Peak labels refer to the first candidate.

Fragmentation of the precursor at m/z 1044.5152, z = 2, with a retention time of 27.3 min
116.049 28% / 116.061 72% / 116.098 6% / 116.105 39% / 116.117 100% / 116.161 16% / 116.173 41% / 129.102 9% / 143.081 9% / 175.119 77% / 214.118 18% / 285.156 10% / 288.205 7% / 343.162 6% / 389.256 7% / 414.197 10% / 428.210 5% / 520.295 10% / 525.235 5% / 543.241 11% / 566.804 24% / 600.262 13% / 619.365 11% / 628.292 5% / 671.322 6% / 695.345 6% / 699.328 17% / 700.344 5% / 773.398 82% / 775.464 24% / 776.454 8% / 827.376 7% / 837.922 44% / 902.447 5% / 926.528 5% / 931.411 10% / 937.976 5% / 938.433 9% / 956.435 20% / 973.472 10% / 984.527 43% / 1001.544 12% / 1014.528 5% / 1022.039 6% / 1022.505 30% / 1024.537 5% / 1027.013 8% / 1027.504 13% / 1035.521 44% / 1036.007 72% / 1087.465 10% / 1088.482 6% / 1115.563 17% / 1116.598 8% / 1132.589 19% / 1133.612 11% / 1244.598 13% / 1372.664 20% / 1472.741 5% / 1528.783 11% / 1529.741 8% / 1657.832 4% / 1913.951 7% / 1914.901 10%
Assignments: 773.398 y13++; 175.119 y1+; 1036.007 precursor-NH3++; 837.922 y14++; 1035.521 precursor-H2O++; 984.527 y8-NH3+; 566.804 y9++; 775.464 y6+; 1372.664 y11-NH3+; 956.435 b10+; 1132.589 y9+; 214.118 b3+; 699.328 b8+; 1115.563 y9-NH3+; 600.262 b7+; 1244.598 y10-NH3+; 1001.544 y8+; 543.241 b6+; 1528.783 y13-NH3+; 619.365 y5+; 414.197 b5+; 285.156 b4+; 1087.465 b11+; 520.295 y4+; 973.472 y17++; 938.433 b10-H2O+; 143.081 b2+; 389.256 y3+; 288.205 y2+; 827.376 b9+; 695.345 y11++; 343.162 AAAE internal; 937.976 y16++; 525.235 b6-H2O+; 902.447 y15++; 1657.832 y14-NH3+
Plausible peptides:
#1 AAAAEEGVQEMPERVMTIR (almost certain)
Elemental formula: C86H146N26O30S2; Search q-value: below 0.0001; Species: Akkermansia muciniphila; Precursor neutral mass: 2087.016 Da

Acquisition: The biological material was derived from Akkermansia muciniphila ATCC BAA-835. Experimental condition: strain: MucT (ATCC BAA-835); material: cells; medium: basal medium; treatment: vehicle control; time: 21 h. Enzyme used for proteolysis: trypsin. MS instrument: Orbitrap Exploris 480 | fragmentation: HCD.